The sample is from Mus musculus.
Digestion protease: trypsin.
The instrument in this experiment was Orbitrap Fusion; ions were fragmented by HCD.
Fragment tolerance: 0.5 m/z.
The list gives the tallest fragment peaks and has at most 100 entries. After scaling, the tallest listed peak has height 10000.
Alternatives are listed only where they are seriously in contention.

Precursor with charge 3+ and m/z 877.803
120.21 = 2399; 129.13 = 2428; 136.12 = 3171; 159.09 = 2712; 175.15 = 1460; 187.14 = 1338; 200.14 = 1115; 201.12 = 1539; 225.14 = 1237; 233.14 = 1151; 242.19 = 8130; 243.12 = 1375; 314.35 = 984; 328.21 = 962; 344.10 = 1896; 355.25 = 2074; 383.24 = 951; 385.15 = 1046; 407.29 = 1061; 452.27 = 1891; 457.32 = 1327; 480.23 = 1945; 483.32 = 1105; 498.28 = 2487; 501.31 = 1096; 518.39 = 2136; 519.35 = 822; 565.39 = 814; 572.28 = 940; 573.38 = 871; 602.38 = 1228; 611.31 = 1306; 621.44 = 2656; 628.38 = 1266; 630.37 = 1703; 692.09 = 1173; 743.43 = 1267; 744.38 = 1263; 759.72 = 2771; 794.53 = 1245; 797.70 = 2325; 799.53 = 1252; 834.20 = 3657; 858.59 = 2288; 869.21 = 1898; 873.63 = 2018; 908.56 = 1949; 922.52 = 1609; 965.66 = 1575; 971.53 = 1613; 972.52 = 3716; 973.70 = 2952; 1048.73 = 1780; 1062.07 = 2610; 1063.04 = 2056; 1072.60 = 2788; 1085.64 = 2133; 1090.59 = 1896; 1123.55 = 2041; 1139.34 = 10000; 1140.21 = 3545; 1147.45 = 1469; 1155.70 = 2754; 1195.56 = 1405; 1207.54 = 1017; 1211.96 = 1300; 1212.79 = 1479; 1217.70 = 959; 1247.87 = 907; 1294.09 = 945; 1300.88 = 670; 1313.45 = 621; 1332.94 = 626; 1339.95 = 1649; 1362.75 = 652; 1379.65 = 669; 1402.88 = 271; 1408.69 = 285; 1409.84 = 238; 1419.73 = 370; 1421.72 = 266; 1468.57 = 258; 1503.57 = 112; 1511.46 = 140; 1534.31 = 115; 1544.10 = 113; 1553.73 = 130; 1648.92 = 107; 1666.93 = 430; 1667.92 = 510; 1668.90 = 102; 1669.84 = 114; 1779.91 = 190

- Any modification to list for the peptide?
  No modification to report.

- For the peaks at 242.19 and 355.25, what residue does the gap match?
  Here the gap is 113.06, a match for leucine or isoleucine (L/I) with its residue mass of 113.08.

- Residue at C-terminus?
  It is lysine (K).

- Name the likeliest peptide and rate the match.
  - LQLPGPMDIPTEGPLTIDIFHQAK, 99%

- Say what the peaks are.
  {"483.32": "y4", "630.37": "y5", "743.43": "y6", "858.59": "y7", "971.53": "y8", "1072.60": "y9", "1339.95": "y12", "1468.57": "y13", "1666.93": "y15", "834.20": "y15^2", "1779.91": "y16", "1062.07": "y19^2", "1090.59": "y20^2", "1139.34": "y21^2", "1195.56": "y22^2", "797.70": "y22^3", "242.19": "b2", "355.25": "b3", "452.27": "b4", "965.66": "b9", "1207.54": "b22^2", "129.13": "y1-H2O", "200.14": "y2-H2O", "201.12": "y2-NH3", "328.21": "y3-H2O", "225.14": "b2-NH3", "120.21": "Imm-F", "1667.92": "y15 M+1"}